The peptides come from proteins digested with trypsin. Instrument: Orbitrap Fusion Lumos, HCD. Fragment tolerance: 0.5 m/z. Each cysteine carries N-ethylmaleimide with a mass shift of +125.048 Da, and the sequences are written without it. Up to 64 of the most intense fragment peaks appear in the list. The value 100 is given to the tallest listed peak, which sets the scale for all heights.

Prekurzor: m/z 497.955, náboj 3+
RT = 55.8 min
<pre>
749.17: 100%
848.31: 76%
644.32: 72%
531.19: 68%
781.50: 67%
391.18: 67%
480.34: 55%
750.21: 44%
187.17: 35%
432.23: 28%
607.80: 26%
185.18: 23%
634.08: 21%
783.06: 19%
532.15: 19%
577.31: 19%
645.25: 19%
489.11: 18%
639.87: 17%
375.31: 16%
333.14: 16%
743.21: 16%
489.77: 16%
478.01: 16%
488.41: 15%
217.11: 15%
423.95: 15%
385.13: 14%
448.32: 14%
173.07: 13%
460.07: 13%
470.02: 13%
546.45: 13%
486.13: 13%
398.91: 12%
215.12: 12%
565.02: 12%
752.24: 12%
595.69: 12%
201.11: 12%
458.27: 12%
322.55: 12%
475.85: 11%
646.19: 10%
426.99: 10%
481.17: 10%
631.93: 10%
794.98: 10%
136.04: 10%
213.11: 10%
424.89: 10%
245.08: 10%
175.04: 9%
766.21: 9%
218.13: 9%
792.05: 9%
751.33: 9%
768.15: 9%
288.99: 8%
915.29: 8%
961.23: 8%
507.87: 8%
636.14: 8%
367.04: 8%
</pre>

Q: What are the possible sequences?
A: RYASVGDVIVVSVK [99%]

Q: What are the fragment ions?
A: immonium Y at 136.04 | y(3) at 333.14 | b(7)^2 at 375.31 | b(3) at 391.18 | y(4) at 432.23 | y(9)^2 at 458.27 | b(4)-H2O at 460.07 | b(4) at 478.01 | y(10)^2 at 507.87 | y(5) at 531.19 | y(5)+i at 532.15 | b(5) at 577.31 | b(6) at 634.08 | y(6) at 644.32 | y(6)+i at 645.25 | y(7) at 743.21 | b(7) at 749.17 | b(7)+i at 750.21 | b(8) at 848.31 | y(9) at 915.29

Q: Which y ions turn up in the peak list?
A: y3, y4, y5, y6, y7, y9 and y10.

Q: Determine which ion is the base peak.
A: What appears at m/z 749.17 is b(7), namely the first 7 residues (RYASVGD), charge 1+.